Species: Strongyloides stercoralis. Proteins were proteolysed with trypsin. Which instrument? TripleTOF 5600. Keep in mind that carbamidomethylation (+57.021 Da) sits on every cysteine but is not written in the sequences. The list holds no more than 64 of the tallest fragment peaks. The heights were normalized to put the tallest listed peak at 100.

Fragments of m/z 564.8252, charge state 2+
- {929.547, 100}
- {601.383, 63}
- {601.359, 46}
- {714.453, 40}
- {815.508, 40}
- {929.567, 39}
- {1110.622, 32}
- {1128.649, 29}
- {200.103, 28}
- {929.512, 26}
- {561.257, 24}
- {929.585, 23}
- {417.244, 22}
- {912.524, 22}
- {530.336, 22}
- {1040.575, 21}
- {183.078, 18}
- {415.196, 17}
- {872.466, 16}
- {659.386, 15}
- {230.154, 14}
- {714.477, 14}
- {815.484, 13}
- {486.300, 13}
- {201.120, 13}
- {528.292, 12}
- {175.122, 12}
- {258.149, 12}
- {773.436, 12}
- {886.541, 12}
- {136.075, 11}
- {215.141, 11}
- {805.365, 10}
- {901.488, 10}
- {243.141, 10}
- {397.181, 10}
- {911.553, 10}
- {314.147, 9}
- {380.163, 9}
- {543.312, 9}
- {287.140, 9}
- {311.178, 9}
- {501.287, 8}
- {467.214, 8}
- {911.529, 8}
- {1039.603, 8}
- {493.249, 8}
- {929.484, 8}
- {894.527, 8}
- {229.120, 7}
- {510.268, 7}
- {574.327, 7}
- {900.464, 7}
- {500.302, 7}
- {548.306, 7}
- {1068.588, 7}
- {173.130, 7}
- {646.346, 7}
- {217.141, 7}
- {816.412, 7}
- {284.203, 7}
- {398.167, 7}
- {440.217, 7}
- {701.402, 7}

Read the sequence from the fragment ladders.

The precursor's neutral mass is 1127.636 Da, given m/z 564.8252 and charge 2+.

y-ion ladder, read starting at the C-terminus, from H2O plus a proton (19.018):
y1 175.122: +156.104 = R
y3 417.244: +242.122 = a gap, perhaps E + L/I, or K + N
y4 530.336: +113.092 = L/I
y5 601.359: +71.023 = A
y6 714.453: +113.094 = L/I
y7 815.508: +101.055 = T
y8 929.547: +114.039 = N
Delta (MH+ - last y): 199.10 = a gap, perhaps A + Q

b series, reading in from the N-terminus, initial value a proton (1.007):
b2 200.103: +199.096 = a gap, perhaps A + Q
b3 314.147: +114.044 = N
b4 415.196: +101.049 = T

Sequence with mass gaps: [199.096]NTLAL[242.122]R. L is written for L/I.

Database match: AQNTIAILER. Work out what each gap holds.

AQ weighs 199.096, for the gap of 199.096.
LE weighs 242.127, for the gap of 242.122.
Calculated mass 1127.630 Da; observed 1127.636 Da.

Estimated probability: 99%
Assignments: y1 at 175.122, b2-NH3 at 183.078, b2 at 200.103, int TI at 215.141, y2-NH3 at 287.140, b3 at 314.147, b4-H2O at 397.181, b4-NH3 at 398.167, b4 at 415.196, y3 at 417.244, b5-H2O at 510.268, y4 at 530.336, y5 at 601.359, y6 at 714.453, y7 at 815.508, y8-H2O at 911.529, y8-NH3 at 912.524, y8 at 929.547, y9-H2O at 1039.603, y9-NH3 at 1040.575, precursor at 1128.649